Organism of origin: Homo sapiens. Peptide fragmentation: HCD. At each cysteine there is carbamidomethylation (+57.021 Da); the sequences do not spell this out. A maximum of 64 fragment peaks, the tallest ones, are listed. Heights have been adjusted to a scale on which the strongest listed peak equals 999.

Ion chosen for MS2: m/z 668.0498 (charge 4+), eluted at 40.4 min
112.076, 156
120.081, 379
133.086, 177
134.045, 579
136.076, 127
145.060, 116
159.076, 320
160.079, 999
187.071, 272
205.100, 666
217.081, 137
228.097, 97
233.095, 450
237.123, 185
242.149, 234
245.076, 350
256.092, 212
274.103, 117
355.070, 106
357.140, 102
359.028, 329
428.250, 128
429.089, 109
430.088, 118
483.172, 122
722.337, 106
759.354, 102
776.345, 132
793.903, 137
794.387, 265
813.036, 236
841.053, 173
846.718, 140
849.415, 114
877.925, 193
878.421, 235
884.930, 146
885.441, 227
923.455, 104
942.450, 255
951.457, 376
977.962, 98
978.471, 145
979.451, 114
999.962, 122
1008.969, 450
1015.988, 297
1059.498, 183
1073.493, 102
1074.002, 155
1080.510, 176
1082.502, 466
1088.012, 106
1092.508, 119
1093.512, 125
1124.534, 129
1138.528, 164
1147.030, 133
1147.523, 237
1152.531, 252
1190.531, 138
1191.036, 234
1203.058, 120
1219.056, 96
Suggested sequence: MTGSEFDFEEMKRKKNDIYGED (probable, 90%)
PTMs: none | Chemical formula: C114H173N29O41S2 | Calculated mass: 2668.1785 Da | Precursor mass error: -3.2 ppm | Backbone bonds with an ion: 10 of 21
Assigned peaks:
ion	m/z
a2	205.100
y1	134.045
y17++	1082.502
y16++	1008.969
b2	233.095
immonium F	120.081
y15++	951.457
y2-H2O	245.076
int TG	159.076
int GE	187.071
y15-H2O++	942.450
y18++ isotope	1147.523
y20+++	813.036
y14++ isotope	878.421
y19++ isotope	1191.036
int GSE-H2O	256.092
y14++	877.925
y17-H2O++ isotope	1074.002
y21+++	846.718
y19++	1190.531
int SE	217.081
y18++	1147.030
immonium Y	136.076
y16-H2O++	999.962
y4	483.172
int GSE	274.103
int GS	145.060
y17-H2O++	1073.493
y20++	1219.056